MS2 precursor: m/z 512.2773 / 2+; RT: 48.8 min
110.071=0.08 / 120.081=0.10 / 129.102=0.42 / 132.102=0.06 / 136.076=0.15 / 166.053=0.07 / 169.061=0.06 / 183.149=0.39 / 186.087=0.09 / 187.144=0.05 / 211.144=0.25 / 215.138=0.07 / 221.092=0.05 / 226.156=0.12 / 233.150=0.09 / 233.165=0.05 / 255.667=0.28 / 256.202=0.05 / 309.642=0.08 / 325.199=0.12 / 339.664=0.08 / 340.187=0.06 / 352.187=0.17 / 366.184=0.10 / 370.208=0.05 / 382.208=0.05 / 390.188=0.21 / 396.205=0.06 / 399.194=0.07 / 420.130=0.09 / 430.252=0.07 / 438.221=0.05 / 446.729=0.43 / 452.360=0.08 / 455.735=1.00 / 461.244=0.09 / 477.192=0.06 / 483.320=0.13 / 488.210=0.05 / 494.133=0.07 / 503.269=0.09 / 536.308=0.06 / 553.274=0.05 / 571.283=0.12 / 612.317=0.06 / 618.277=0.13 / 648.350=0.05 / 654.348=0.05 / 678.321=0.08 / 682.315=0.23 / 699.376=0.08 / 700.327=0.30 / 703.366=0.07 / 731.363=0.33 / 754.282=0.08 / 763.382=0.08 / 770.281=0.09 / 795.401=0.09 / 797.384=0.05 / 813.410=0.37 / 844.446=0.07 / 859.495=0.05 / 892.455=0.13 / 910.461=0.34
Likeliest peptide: IPLESNHTI
Confidence: 0.99
Next best: none found
Mods: none | Chemical formula: C45H74N12O15 | Matched intensity: 51% | Backbone bonds with an ion: 7 of 8 | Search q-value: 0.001 | Protein match: Vascular endothelial growth factor receptor 2 (KDR, P35968) | Taxon: Homo sapiens | Precursor neutral mass: 1022.540 Da | Order not fixed by the main ion series: S5-N6
Matched peaks: 110.071 [imm. H] | 132.102 [y1] | 183.149 [a2] | 211.144 [b2] | 215.138 [y2-H2O] | 233.150 [y2] | 340.187 [internal PLE] | 370.208 [y3] | 396.205 [b7^2+] | 438.221 [b8-NH3^2+] | 446.729 [b8^2+] | 455.735 [y8^2+] | 503.269 [precursor-H2O^2+] | 553.274 [y5-H2O] | 571.283 [y5] | 654.348 [b6] | 678.321 [internal PLESNH] | 682.315 [y6-H2O] | 700.327 [y6] | 795.401 [y7-H2O] | 813.410 [y7] | 892.455 [b8] | 910.461 [y8]

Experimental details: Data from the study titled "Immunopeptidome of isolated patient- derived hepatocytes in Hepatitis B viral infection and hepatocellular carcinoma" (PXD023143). The material is from Homo sapiens. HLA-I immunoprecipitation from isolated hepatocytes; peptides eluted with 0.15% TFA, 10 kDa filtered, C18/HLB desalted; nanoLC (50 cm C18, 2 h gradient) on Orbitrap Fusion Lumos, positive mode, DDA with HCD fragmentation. Sample conditions: extract: HLA-I bound peptides (immunoprecipitation). The experiment did not involve protease digestion of the sample. Instrument = Orbitrap Fusion Lumos; fragmentation = HCD.